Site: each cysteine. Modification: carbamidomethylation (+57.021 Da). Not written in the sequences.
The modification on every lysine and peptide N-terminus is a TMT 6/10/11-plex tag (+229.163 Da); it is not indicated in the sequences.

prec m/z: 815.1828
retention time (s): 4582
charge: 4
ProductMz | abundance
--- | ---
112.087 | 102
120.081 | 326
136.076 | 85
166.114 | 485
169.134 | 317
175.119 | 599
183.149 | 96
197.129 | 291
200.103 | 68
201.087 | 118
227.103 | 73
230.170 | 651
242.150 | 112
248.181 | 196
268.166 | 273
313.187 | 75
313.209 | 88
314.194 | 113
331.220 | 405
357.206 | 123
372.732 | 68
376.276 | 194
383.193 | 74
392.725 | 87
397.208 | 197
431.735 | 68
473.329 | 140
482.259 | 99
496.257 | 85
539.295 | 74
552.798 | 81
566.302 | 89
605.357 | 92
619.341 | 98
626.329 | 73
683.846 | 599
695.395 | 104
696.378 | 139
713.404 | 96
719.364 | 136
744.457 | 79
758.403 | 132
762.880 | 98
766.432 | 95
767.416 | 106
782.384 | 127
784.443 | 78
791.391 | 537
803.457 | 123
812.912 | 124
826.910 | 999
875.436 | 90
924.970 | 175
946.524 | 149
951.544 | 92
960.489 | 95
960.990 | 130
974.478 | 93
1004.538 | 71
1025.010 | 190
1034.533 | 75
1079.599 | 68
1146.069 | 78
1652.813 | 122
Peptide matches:
- SYRPEELFDASGAPVAELQAIAPIGDRR (confidence 99%)
Matched intensity: 87%
Source protein: Probable phosphoketolase (Synpcc7942_2080, Q31LF9)
Protein positions: 336-363
Fragment annotation: 175.12: y1, 331.22: y2, 166.11: y2^2+, 713.40: y6, 357.21: y6^2+, 784.44: y7, 392.73: y7^2+, 605.36: y11^2+, 803.46: y15^2+, 946.52: y19^2+, 431.74: b5^2+, 496.26: b6^2+, 552.80: b7^2+, 626.33: b8^2+, 683.85: b9^2+, 719.36: b10^2+, 762.88: b11^2+, 791.39: b12^2+, 1652.81: b13, 826.91: b13^2+, 875.44: b14^2+, 924.97: b15^2+, 960.49: b16^2+, 1025.01: b17^2+, 313.21: y2-H2O, 314.19: y2-NH3, 695.40: y6-H2O, 696.38: y6-NH3, 766.43: y7-H2O, 767.42: y7-NH3, 951.54: y9-NH3, 1079.60: y10-NH3, 619.34: b3-NH3, 974.48: b6-NH3, 782.38: b12-H2O^2+, 169.13: internal PV-CO, 197.13: internal PV, 200.10: internal QA, 201.09: internal AE, 227.10: internal PE, 242.15: internal LQ, 268.17: internal APV, 313.19: internal LQA, 383.19: internal PIGD, 397.21: internal PVAE, 539.30: internal PIGDR, 112.09: imm(R-NH3), 120.08: imm(F), 136.08: imm(Y), 230.17: cleaved tag, 960.99: b16^2+ isotope

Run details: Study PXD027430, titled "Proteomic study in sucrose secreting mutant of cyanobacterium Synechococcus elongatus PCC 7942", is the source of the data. Organism of origin: Synechococcus elongatus PCC 7942 = FACHB-805. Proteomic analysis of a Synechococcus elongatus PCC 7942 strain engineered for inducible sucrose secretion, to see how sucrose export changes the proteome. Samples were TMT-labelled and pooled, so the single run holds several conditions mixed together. Sample conditions: strain: PCC 7942. The protease used was trypsin. Instrument = Q Exactive HF.